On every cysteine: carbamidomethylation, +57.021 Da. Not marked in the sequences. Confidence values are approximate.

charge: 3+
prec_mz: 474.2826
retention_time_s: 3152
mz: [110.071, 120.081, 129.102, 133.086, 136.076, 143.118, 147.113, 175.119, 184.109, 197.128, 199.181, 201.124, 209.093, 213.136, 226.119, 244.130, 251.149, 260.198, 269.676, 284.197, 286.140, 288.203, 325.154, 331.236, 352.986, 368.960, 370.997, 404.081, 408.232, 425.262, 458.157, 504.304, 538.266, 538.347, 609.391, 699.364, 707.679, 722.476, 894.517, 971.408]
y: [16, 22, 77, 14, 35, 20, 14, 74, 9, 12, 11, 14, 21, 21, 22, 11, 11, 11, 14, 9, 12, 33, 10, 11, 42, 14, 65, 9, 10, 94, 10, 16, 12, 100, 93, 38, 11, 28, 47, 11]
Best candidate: DKGLLGDIAIHLR - very high, 98%
PTMs: none; Formula: C63H109N19O18; Monoisotopic mass: 1419.8198 Da; Precursor error: +4.3 ppm; Bonds covered: 9 of 12; Measured neutral mass: 1419.826 Da; Residues whose order the peaks leave open: D1-K2, G3-L4, G6-D7
Assignments:
175.119: y1
288.203: y2
425.262: y3
213.136: y3(2+)
538.347: y4
269.676: y4(2+)
609.391: y5
722.476: y6
894.517: y8
504.304: y9(2+)
244.130: b2
699.364: b7
408.232: y3-NH3
226.119: b2-H2O
251.149: internal IH
284.197: internal GLL
286.140: internal LGD
110.071: imm(H)

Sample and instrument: The sample derives from Homo sapiens. The protein sample was treated with trypsin for digestion. Fragmented by HCD.